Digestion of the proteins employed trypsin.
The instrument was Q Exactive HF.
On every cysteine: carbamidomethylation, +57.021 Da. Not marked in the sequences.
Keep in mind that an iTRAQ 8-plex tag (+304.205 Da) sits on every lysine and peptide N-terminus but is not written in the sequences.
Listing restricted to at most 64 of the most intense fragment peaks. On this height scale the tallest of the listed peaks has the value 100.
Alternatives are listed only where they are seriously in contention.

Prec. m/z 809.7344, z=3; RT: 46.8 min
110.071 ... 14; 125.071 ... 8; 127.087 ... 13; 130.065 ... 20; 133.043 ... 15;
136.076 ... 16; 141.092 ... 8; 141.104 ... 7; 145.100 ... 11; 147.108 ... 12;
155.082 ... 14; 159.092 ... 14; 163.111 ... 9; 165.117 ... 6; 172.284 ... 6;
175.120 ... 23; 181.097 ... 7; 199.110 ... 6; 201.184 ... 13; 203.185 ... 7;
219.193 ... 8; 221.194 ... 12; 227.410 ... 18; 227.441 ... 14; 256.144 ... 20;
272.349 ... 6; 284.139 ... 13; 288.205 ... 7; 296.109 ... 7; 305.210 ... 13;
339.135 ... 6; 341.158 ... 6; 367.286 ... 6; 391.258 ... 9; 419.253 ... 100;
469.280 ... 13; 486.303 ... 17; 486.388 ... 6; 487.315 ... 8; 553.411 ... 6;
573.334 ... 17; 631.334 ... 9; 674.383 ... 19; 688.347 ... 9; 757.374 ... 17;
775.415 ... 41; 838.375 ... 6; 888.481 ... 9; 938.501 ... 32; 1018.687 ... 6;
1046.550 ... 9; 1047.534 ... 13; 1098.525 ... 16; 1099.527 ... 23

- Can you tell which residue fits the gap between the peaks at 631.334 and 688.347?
  Observed difference: 57.013. Matching residue: glycine (G). Residue mass: 57.021.

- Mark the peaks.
  419.253: b1
938.501: y8
175.120: y1
256.144: internal PW-28
674.383: y6
486.303: y4
573.334: y5
757.374: b5-18
136.076: imm(Y)
1098.525: y9
133.043: imm(C(cam))
159.092: imm(W)
155.082: internal GP
469.280: y4-17
305.210: whole tag
127.087: internal GP-28
284.139: internal PW
688.347: b4
888.481: b6
1046.550: b8
391.258: a1
631.334: b3
181.097: internal PT-18
288.205: y2
199.110: internal PT
341.158: internal GPW

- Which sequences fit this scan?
    NPDGSITGPWCYTTSPTLR [99%]

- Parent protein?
  Prothrombin (F2, P00735, Bos taurus), residues 160 to 178 (shared; other genes: 1).